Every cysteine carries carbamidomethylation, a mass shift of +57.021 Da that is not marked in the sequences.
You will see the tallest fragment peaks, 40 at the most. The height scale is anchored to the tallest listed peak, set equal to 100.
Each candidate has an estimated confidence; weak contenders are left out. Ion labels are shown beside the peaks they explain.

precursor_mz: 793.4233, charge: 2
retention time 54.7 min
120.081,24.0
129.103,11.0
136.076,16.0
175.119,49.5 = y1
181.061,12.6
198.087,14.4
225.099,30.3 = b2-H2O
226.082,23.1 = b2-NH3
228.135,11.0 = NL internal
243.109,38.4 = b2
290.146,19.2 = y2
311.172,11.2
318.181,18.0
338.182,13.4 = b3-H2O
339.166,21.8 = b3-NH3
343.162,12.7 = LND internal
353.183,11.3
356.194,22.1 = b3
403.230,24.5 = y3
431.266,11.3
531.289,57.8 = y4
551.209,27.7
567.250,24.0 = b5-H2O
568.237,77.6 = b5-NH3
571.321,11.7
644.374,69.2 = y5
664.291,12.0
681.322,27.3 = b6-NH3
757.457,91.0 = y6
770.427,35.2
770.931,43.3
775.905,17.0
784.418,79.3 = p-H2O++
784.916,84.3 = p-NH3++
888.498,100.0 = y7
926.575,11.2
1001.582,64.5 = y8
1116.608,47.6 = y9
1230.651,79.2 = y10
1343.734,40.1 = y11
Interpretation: QNLNDLMLLQLDR
Conf.: confident, 99%
Chemical formula: C67H116N20O22S
Source protein: Azurocidin (AZU1, P20160)
Order taken from the database: Q1-N2

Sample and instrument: Derived from Homo sapiens. The data were collected using HCD fragmentation.